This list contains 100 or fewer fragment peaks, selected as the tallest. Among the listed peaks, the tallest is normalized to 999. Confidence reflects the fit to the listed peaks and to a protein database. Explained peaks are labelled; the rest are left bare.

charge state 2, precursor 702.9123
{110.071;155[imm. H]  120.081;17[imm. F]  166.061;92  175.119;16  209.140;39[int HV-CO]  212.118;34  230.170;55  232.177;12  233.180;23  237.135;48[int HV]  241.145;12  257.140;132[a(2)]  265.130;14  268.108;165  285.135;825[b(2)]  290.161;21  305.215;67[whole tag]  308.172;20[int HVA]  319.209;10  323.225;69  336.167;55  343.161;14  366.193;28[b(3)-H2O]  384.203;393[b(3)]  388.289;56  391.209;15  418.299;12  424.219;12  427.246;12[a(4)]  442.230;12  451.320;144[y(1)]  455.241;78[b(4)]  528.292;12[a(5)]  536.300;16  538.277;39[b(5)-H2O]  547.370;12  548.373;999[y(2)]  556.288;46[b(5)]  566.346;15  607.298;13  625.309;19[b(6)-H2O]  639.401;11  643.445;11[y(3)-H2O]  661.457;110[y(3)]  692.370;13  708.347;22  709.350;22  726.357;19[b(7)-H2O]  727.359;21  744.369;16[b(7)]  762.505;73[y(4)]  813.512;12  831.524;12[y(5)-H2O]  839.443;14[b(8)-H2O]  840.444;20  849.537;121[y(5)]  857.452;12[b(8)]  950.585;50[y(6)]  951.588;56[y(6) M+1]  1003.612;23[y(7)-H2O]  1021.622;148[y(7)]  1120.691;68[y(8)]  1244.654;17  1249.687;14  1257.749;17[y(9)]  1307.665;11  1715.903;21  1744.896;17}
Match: FHVATSTLPK[TMTpro]
Confidence in the match: confident
Mods: a TMTpro tag on K10
Calculated monoisotopic mass: 1403.8097 Da
Explained intensity: 80%
Backbone bonds with an ion: 9 of 9
Protein match: G-protein coupled receptor 37-like 1 (Gpr37l1, Q9QYC5)
Taxon: Rattus norvegicus
Order not fixed by the main ion series: none

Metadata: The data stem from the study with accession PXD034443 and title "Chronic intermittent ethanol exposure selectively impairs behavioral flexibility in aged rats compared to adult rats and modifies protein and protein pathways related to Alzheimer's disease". The sample comes from Rattus norvegicus. The sample: material: hippocampus; time: young adult (8 weeks old at start); tmt mix: ethanol gavage and water gavage rats; fraction: 5. Cleaved with trypsin. MS instrument: Q Exactive HF.